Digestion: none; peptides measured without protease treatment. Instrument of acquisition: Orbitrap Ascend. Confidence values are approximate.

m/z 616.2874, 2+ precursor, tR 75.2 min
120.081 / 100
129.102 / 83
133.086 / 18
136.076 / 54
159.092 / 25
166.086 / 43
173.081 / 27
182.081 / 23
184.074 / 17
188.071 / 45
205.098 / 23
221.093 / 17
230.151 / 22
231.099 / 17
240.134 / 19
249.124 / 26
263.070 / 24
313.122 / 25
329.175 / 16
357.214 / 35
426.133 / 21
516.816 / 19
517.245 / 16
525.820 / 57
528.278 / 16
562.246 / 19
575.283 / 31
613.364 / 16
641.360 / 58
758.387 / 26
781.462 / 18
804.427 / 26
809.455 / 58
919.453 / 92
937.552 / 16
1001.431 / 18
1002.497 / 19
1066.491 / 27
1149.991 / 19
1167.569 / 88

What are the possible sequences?
KEVGNLYDM(+15.99)F
Assignment confidence: 0.99
Next best: -

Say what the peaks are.
166.086: y1, 313.122: y2, 357.214: b3, 528.278: b5, 641.360: b6, 804.427: b7, 919.453: b8, 1066.491: b9, 249.124: y2-CH4SO, 240.134: b2-H2O, 1002.497: b9-CH4SO, 230.151: a2, 613.364: a6, 426.133: YDM(+15.99) internal, 120.081: immonium F, 136.076: immonium Y

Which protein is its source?
Deoxynucleoside triphosphate triphosphohydrolase SAMHD1 (SAMHD1, Q9Y3Z3), residues 354 to 363.

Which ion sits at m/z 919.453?
The peak at m/z 919.453 is b8: the first 8 residues (KEVGNLYD), charge 1+.